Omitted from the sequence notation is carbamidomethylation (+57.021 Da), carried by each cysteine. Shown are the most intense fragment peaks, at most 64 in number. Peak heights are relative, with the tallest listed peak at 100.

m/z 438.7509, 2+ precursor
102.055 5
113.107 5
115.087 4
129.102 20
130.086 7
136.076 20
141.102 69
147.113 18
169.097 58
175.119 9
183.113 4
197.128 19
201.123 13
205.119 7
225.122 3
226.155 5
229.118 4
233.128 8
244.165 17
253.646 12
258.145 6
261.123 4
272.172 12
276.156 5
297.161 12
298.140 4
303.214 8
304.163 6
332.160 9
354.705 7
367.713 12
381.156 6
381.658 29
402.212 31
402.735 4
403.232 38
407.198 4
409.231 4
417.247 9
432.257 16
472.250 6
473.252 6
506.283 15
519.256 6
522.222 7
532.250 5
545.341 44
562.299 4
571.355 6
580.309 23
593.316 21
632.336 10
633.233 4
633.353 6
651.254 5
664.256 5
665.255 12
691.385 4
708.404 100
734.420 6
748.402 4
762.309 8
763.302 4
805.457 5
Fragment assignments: nothing assigned
Candidate peptides: no peptide assigned

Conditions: The fragmentation method was HCD, and the measurements were made on Orbitrap Fusion ETD. Sample: chemically synthesised peptides.